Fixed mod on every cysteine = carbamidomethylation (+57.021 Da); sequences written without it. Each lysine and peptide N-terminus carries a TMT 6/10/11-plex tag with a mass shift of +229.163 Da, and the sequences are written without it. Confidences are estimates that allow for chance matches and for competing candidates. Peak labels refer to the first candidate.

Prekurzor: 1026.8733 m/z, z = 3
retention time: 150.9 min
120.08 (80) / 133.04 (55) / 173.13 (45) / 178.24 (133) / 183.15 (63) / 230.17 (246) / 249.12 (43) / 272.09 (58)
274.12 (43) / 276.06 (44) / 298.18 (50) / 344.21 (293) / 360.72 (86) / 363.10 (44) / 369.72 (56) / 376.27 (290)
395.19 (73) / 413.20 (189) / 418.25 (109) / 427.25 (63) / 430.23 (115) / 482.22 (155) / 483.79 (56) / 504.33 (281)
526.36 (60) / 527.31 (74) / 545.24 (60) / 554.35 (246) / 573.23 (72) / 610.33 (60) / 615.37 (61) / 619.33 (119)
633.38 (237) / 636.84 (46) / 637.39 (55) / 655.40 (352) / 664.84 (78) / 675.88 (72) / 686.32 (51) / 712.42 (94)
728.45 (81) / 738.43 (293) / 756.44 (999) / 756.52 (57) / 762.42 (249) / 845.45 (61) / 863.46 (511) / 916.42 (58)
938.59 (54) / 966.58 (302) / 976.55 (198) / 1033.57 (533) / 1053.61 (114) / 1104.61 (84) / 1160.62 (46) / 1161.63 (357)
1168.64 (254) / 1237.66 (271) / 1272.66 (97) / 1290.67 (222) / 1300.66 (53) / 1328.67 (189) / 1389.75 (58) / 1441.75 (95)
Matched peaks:
* 376.27 = y1
* 504.33 = y2
* 633.38 = y3
* 762.42 = y4
* 863.46 = y5
* 976.55 = y6
* 1033.57 = y7
* 1104.61 = y8
* 1161.63 = y9
* 1290.67 = y10
* 1389.75 = y11
* 344.21 = b1
* 554.35 = b3
* 655.40 = b4
* 756.44 = b5
* 966.58 = b7
* 1053.61 = b8
* 1168.64 = b9
* 1328.67 = b10
* 1441.75 = b11
* 615.37 = y3-H2O
* 1272.66 = y10-H2O
* 637.39 = b4-H2O
* 738.43 = b5-H2O
* 526.36 = a3
* 728.45 = a5
* 938.59 = a7
* 249.12 = internal FT
* 274.12 = internal CI
* 276.06 = internal DC
* 298.18 = internal PLS
* 363.10 = internal SDC
* 413.20 = internal PLSD
* 573.23 = internal PLSDC
* 686.32 = internal PLSDCI
* 120.08 = immonium F
* 133.04 = immonium C(cam)
* 230.17 = cleaved tag
First choice: NPLTTPLSDCIFTVEGAGLTEEQK
Confidence in the match: 99%
Chemical formula: C129[13C]8H222N30[15N]2O45S | Intensity explained: 78% | Cleavages seen: 20 of 23 | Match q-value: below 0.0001 | Protein's organism: Felis catus

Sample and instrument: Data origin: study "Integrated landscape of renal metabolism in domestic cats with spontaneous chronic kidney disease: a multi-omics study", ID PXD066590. Organism(s): Felis catus. The protein sample was treated with trypsin for digestion. What were the spectra measured on? Orbitrap Fusion Lumos.